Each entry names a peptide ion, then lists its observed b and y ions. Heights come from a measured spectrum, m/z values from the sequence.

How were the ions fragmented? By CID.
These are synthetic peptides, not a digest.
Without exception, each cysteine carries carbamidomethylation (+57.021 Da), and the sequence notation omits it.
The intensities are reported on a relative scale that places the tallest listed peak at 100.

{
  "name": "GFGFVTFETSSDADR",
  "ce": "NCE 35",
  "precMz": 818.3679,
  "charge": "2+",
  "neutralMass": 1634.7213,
  "peakList": [[262.119, 3, "b3"], [290.146, 2, "y2"], [361.183, 6, "y3"], [409.187, 8, "b4"], [476.210, 8, "y4"], [508.255, 18, "b5"], [563.242, 22, "y5"], [564.744, 4, "y10 2+"], [609.303, 11, "b6"], [614.278, 3, "y11 2+"], [650.274, 28, "y6"], [687.812, 5, "y12 2+"], [716.323, 6, "y13 2+"], [751.322, 38, "y7"], [756.372, 12, "b7"], [880.364, 45, "y8"], [885.414, 11, "b8"], [986.462, 11, "b9"], [1027.433, 48, "y9"], [1073.494, 10, "b10"], [1128.480, 100, "y10"], [1160.526, 3, "b11"], [1227.549, 38, "y11"], [1275.553, 3, "b12"], [1346.590, 3, "b13"], [1374.617, 2, "y12"], [1431.639, 5, "y13"], [1461.617, 3, "b14"]]
}

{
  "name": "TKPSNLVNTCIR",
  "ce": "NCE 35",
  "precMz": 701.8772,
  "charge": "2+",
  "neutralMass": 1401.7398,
  "peakList": [[230.150, 8, "b2"], [288.203, 1, "y2"], [327.203, 2, "b3"], [370.719, 3, "b7 2+"], [381.700, 1, "y6 2+"], [414.235, 1, "b4"], [427.740, 2, "b8 2+"], [438.242, 2, "y7 2+"], [448.234, 3, "y3"], [495.263, 1, "y8 2+"], [528.278, 2, "b5"], [549.281, 6, "y4"], [587.306, 100, "y10 2+"], [641.362, 4, "b6"], [651.353, 4, "y11 2+"], [663.324, 18, "y5"], [740.430, 3, "b7"], [762.393, 21, "y6"], [854.473, 2, "b8"], [875.477, 8, "y7"], [955.521, 1, "b9"], [989.520, 6, "y8"], [1076.552, 5, "y9"], [1173.604, 92, "y10"], [1228.635, 1, "b11"]]
}

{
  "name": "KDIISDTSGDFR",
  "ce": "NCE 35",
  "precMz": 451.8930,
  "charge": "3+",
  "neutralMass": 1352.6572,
  "peakList": [[247.622, 6, "y4 2+"], [291.138, 29, "y5 2+"], [322.187, 41, "y2"], [341.661, 18, "y6 2+"], [357.213, 6, "b3"], [387.206, 53, "b7 2+"], [399.175, 21, "y7 2+"], [430.722, 18, "b8 2+"], [437.214, 15, "y3"], [459.232, 6, "b9 2+"], [470.297, 24, "b4"], [494.236, 100, "y4"], [499.233, 9, "y9 2+"], [516.746, 6, "b10 2+"], [557.329, 9, "b5"], [581.268, 44, "y5"], [672.356, 18, "b6"], [682.315, 6, "y6"], [773.404, 15, "b7"]]
}

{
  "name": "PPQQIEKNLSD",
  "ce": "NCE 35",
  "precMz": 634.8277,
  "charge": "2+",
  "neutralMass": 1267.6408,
  "peakList": [[195.113, 1, "b2"], [221.077, 6, "y2"], [323.171, 10, "b3"], [334.161, 5, "y3"], [353.174, 3, "y6 2+"], [411.229, 7, "b7 2+"], [448.204, 4, "y4"], [451.230, 22, "b4"], [468.251, 26, "b8 2+"], [473.746, 5, "y8 2+"], [524.793, 56, "b9 2+"], [537.775, 14, "y9 2+"], [564.314, 70, "b5"], [568.309, 100, "b10 2+"], [576.299, 31, "y5"], [586.301, 54, "y10 2+"], [693.357, 86, "b6"], [705.341, 21, "y6"], [818.425, 12, "y7"], [821.452, 62, "b7"], [935.495, 11, "b8"], [946.484, 5, "y8"], [1048.579, 9, "b9"], [1074.543, 2, "y9"], [1171.595, 5, "y10"]]
}

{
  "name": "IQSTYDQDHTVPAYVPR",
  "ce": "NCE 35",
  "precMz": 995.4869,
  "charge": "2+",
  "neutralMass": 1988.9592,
  "peakList": [[371.240, 3, "y3"], [534.303, 2, "y4"], [605.341, 2, "y5"], [699.344, 1, "y12 2+"], [702.393, 100, "y6"], [708.320, 2, "b6"], [780.876, 1, "y13 2+"], [801.462, 14, "y7"], [831.400, 3, "y14 2+"], [874.916, 17, "y15 2+"], [902.509, 13, "y8"], [938.945, 2, "y16 2+"], [951.405, 4, "b8"], [1039.568, 16, "y9"], [1088.464, 6, "b9"], [1154.595, 7, "y10"], [1189.512, 11, "b10"], [1282.654, 11, "y11"], [1288.580, 45, "b11"], [1397.681, 6, "y12"], [1456.670, 2, "b13"], [1560.744, 2, "y13"], [1619.734, 4, "b14"], [1718.802, 8, "b15"], [1748.824, 3, "y15"]]
}

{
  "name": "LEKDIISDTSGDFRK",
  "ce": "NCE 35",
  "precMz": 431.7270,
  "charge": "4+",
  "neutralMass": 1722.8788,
  "peakList": [[225.645, 3, "y3 2+"], [243.134, 1, "b2"], [300.174, 1, "b5 2+"], [338.161, 4, "y9 3+"], [356.716, 7, "b6 2+"], [375.856, 4, "y10 3+"], [405.709, 5, "y7 2+"], [413.551, 2, "y11 3+"], [450.282, 1, "y3"], [463.222, 7, "y8 2+"], [486.256, 1, "b4"], [494.591, 4, "y13 3+"], [506.738, 100, "y9 2+"], [537.606, 9, "y14 3+"], [563.280, 5, "y10 2+"], [599.340, 11, "b5"], [712.424, 2, "b6"]]
}

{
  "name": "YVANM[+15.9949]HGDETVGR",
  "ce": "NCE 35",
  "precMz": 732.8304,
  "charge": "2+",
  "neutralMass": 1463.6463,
  "peakList": [[232.140, 5, "y2"], [263.139, 6, "b2"], [331.209, 5, "y3"], [334.176, 4, "b3"], [432.257, 13, "y4"], [435.707, 7, "y8 2+"], [448.219, 4, "b4"], [509.225, 4, "y9 2+"], [517.206, 2, "b9 2+"], [561.299, 81, "y5"], [566.246, 19, "y10 2+"], [567.730, 3, "b10 2+"], [595.254, 7, "b5"], [601.765, 100, "y11 2+"], [617.264, 2, "b11 2+"], [651.299, 18, "y12 2+"], [676.326, 10, "y6"], [789.335, 4, "b7"], [870.406, 60, "y8"], [904.362, 26, "b8"], [1017.442, 11, "y9"], [1033.404, 11, "b9"], [1131.485, 11, "y10"], [1134.452, 2, "b10"], [1202.522, 13, "y11"], [1233.521, 6, "b11"], [1290.542, 3, "b12"]]
}

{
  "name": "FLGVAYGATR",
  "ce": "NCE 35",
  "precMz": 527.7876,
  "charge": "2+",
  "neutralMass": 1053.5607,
  "peakList": [[261.160, 31, "b2"], [276.167, 4, "y2"], [318.181, 12, "b3"], [319.666, 2, "y6 2+"], [347.204, 5, "y3"], [397.711, 2, "y8 2+"], [404.225, 28, "y4"], [417.250, 34, "b4"], [454.253, 4, "y9 2+"], [488.287, 23, "b5"], [567.289, 43, "y5"], [638.326, 93, "y6"], [651.350, 16, "b6"], [708.372, 3, "b7"], [737.394, 7, "y7"], [779.409, 3, "b8"], [794.416, 100, "y8"], [880.456, 1, "b9"], [907.500, 1, "y9"]]
}